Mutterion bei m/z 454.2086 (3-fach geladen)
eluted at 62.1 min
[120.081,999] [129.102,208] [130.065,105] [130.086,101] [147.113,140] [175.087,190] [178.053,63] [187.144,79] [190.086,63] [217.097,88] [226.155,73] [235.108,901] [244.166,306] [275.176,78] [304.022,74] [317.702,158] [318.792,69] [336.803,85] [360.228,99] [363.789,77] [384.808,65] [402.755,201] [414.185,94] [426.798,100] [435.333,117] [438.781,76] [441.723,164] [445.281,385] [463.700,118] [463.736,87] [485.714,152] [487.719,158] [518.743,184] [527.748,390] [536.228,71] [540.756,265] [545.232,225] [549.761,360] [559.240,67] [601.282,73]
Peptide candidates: {"DFGDLSFTPVPK plus a calcium ion in place of two protons (+37.947 Da), site not determined": "possible"}
Ion assignments: y(1) (147.113) | y(2) (244.166) | y(10)(2+) (549.761) | y(1)-18 (129.102) | y(1)-17 (130.086) | y(2)-18 (226.155) | y(10)-18(2+) (540.756) | a(2) (235.108) | imm. F (120.081)

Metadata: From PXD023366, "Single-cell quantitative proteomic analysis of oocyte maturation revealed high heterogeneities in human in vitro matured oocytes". In terms of species, the sample is from Homo sapiens. Sample details: material: oocyte (single cell); time: metaphase II; treatment: in vitro maturation. Proteolysis was carried out with trypsin. The measurements used Q Exactive HF as the mass spectrometer and HCD for fragmentation.